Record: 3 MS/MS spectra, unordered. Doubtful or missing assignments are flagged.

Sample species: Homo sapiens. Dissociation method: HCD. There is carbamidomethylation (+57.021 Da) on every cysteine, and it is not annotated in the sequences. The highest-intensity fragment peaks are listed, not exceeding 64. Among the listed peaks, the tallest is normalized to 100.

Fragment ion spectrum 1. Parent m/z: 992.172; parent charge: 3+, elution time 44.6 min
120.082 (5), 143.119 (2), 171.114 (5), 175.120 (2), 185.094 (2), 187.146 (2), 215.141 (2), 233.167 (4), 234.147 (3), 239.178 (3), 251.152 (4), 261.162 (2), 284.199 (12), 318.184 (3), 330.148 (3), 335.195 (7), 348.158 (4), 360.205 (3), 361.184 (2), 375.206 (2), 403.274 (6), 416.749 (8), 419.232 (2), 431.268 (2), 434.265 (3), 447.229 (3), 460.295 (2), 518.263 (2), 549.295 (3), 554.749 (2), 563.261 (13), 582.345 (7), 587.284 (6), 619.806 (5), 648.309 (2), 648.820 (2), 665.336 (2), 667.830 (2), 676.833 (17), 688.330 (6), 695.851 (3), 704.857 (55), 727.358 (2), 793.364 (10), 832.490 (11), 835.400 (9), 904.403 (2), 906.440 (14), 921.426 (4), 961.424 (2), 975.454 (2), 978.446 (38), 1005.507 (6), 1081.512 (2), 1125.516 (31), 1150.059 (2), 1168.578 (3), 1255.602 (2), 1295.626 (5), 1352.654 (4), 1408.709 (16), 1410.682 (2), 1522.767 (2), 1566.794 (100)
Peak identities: y(1) +R = 175.120, y(3) +GE = 361.184, y(5) +PE = 587.284, y(6) +T = 688.330, y(7) +F = 835.400, y(8) +A = 906.440, y(9) +V = 1005.507, y(10) +Y = 1168.578, y(11) +S = 1255.602, y(12) +P = 1352.654, y(12)++ = 676.833, y(13)++ +T = 727.358, y(14) +I = 1566.794, y(12)-H2O++ = 667.830, int VA-CO = 143.119, int VA = 171.114, int PS = 185.094, int IT-CO = 187.146, int IT = 215.141, int VAF = 318.184, int PSY-H2O = 330.148, int PSY = 348.158, int VAFT = 419.232, int PSYV = 447.229, int PSYVA = 518.263, int PSYVAF = 665.336, imm(F) = 120.082
What it could be: {"[+42.0106]-RVEIIANDQGNRITPSYVAFTPEGER": 0.90}
Matched intensity: 43%

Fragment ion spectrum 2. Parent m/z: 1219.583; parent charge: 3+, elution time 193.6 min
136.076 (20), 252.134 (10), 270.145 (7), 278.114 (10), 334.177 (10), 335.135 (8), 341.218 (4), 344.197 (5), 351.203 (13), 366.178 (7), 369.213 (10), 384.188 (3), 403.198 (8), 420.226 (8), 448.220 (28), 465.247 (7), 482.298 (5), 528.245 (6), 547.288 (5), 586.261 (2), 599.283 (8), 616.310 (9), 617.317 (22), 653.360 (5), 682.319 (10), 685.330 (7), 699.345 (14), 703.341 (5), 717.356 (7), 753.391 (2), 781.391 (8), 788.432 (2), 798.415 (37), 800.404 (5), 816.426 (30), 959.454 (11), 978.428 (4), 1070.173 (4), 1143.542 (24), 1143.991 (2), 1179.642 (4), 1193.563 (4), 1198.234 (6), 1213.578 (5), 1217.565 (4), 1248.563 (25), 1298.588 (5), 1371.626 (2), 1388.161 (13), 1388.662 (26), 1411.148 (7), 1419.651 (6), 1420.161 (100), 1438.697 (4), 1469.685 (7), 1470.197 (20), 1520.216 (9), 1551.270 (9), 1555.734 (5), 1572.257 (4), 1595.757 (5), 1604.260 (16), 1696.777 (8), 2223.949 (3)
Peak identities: y(3) +FKG = 351.203, y(26)++ = 1470.197, b(3) +IGY = 334.177, b(4) +N = 448.220, b(6) +PA = 616.310, b(7) +T = 717.356, b(8) +V = 816.426, y(8)-NH3 = 959.454, y(29)-H2O++ = 1595.757, b(5)-NH3 = 528.245, b(6)-NH3 = 599.283, b(7)-H2O = 699.345, b(8)-H2O = 798.415, a(4) = 420.226, a(8) = 788.432, p-NH3+++ = 1213.578, int PAT-H2O = 252.134, int PAT = 270.145, int YN = 278.114, int GYN = 335.135, int VPF = 344.197, int PATV = 369.213, int NPAT = 384.188, imm(Y) = 136.076, b(6) M+1 = 617.317
What it could be: {"IGYNPATVPFVPISGWHGDNMLEPSPNMPWFKG isolated at M+1": 0.70, "IGYNPATVPFVPISGWHGDN[+0.9840]MLEPSPNMPWFKG": 0.10, "IGYNPATVPFVPISGWHGDNMLEPSPN[+0.9840]MPWFKG": 0.10}

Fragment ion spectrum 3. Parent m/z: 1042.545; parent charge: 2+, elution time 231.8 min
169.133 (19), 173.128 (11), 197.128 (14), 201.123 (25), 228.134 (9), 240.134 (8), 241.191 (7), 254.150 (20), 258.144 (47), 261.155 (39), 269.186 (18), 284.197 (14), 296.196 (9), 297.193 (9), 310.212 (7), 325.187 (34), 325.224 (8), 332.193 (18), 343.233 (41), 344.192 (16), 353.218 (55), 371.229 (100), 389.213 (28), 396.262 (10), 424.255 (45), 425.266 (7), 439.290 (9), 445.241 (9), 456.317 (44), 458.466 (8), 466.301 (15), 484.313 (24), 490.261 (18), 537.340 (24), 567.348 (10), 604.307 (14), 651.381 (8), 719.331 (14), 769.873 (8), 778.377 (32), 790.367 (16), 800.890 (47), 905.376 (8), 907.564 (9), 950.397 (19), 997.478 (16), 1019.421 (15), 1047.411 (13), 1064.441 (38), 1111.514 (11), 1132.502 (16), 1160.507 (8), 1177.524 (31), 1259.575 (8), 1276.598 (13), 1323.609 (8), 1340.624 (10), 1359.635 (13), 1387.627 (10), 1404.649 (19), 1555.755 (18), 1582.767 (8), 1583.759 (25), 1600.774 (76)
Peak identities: y(2) +KN = 261.155, y(3) +A = 332.193, y(4) +G = 389.213, y(5) +T = 490.261, y(6) +N = 604.307, y(7) +D = 719.331, y(8) +A = 790.367, y(9) +C = 950.397, y(10) +N = 1064.441, y(11) +I = 1177.524, y(12) +V = 1276.598, y(14) +GA = 1404.649, y(16) +PV = 1600.774, y(16)++ = 800.890, b(2) +IS = 201.123, b(4) +LG = 371.229, b(5) +L = 484.313, b(10) = 907.564, y(10)-NH3 = 1047.411, y(11)-NH3 = 1160.507, y(12)-NH3 = 1259.575, y(14)-NH3 = 1387.627, y(16)-H2O = 1582.767, y(16)-NH3 = 1583.759, b(3)-H2O = 296.196, b(4)-H2O = 353.218, b(5)-H2O = 466.301, a(2) = 173.128, a(4) = 343.233, a(5) = 456.317, int PV-CO = 169.133, int PV = 197.128, int IN = 228.134, int SLG-H2O = 240.134, int PVG = 254.150, int SLG = 258.144, int LGL = 284.197, int LPV = 310.212, int PVGA = 325.187, int PVGAV = 424.255, int PVGAVI = 537.340
What it could be: {"ISLGLPVGAVINCADNTGAKN": 0.99}
Matched intensity: 79%